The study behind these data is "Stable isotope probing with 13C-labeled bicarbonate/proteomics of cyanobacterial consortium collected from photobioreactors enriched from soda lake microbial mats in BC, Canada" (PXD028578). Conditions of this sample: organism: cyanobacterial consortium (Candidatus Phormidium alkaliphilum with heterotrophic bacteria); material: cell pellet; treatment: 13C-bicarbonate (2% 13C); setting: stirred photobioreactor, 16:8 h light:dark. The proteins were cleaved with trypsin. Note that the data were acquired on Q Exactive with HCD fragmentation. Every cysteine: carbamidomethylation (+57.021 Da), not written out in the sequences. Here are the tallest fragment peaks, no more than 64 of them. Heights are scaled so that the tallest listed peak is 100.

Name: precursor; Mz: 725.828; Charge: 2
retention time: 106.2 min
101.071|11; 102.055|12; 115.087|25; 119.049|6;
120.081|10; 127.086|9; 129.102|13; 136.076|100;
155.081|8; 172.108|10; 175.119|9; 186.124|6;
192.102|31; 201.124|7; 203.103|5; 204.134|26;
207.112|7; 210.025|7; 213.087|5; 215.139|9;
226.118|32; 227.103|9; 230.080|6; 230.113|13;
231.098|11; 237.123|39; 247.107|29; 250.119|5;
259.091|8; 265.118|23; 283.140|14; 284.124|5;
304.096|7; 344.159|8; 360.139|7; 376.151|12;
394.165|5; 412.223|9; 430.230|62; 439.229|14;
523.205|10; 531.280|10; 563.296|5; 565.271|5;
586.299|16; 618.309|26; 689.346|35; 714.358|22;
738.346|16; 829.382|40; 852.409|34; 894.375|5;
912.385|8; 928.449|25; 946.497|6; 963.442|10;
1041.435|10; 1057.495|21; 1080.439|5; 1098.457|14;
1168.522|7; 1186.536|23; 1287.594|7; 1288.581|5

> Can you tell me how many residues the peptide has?
11 residues long.

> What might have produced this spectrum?
YTEEVDQFRTY
Certainty: 0.99

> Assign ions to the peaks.
101.07 is imm(Q) | 102.06 is imm(E) | 120.08 is imm(F) | 136.08 is imm(Y) | 203.10 is internal TE-28 | 213.09 is internal TE-18 | 231.10 is internal TE | 237.12 is a2 | 247.11 is b2-18 | 259.09 is internal EE | 265.12 is b2 | 360.14 is internal TEE | 376.15 is b3-18 | 394.17 is b3 | 439.23 is y3 | 523.21 is b4 | 586.30 is y4 | 714.36 is y5 | 829.38 is y6 | 928.45 is y7 | 1057.50 is y8 | 1168.52 is b9 | 1186.54 is y9 | 1287.59 is y10